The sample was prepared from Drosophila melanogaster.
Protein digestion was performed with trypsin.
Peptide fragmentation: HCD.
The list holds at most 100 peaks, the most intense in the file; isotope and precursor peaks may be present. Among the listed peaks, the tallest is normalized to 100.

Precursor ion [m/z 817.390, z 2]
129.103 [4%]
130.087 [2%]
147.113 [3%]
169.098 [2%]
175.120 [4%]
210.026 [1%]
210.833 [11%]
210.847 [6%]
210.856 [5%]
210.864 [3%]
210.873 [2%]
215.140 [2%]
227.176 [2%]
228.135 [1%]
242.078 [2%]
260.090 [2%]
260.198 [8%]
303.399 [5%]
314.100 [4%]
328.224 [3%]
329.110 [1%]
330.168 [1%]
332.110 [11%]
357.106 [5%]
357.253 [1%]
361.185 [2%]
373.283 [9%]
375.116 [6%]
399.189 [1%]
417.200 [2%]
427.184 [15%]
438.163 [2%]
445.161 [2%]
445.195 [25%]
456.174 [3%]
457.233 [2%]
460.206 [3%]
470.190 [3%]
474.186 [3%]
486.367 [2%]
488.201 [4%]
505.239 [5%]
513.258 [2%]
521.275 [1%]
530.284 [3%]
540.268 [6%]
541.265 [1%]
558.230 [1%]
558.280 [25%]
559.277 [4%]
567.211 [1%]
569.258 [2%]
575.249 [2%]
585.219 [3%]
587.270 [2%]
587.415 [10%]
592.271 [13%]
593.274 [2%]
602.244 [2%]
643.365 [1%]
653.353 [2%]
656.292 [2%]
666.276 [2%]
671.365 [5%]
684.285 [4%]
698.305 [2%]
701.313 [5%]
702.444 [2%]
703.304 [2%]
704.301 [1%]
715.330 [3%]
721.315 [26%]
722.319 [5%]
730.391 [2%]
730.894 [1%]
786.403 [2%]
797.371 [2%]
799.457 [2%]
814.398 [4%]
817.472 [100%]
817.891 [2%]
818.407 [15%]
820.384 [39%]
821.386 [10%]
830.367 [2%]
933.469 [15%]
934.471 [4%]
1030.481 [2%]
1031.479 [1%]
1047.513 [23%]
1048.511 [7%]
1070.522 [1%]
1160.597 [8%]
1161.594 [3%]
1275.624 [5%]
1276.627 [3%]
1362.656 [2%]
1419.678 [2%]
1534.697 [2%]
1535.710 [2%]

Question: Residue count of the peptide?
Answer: Residues: 16.

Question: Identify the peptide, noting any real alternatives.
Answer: VN[+0.9840]GSDLNIVESGSGER (confidence 99%)

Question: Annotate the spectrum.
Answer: {"175.120": "y(1)", "361.185": "y(3)", "505.239": "y(5)", "592.271": "y(6)", "721.315": "y(7)", "820.384": "y(8)", "933.469": "y(9)", "1047.513": "y(10)", "1160.597": "y(11)", "1275.624": "y(12)", "1362.656": "y(13)", "1419.678": "y(14)", "1534.697": "y(15)", "474.186": "b(5)", "587.270": "b(6)", "701.313": "b(7)", "814.398": "b(8)", "575.249": "y(6)-NH3", "703.304": "y(7)-H2O", "1030.481": "y(10)-NH3", "456.174": "b(5)-H2O", "569.258": "b(6)-H2O", "684.285": "b(7)-NH3", "797.371": "b(8)-NH3", "559.277": "a(6)", "786.403": "a(8)", "228.135": "LN internal", "242.078": "N[+0.9840]GS-H2O internal", "260.090": "N[+0.9840]GS internal", "375.116": "N[+0.9840]GSD internal", "593.274": "y(6) iso1", "722.319": "y(7) iso1", "821.386": "y(8) iso1", "934.471": "y(9) iso1", "1031.479": "y(10)-NH3 iso1", "1048.511": "y(10) iso1", "1161.594": "y(11) iso1", "1276.627": "y(12) iso1", "1535.710": "y(15) iso1"}

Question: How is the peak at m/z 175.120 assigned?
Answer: m/z 175.120 = y(1); the last residue (R), charge 1+.

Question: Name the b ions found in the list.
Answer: b5, b6, b7 and b8.

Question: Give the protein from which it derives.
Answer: SD22712p (CG5377, Q8MRU8), residues 28 to 43; it is shared, with other genes numbering 1.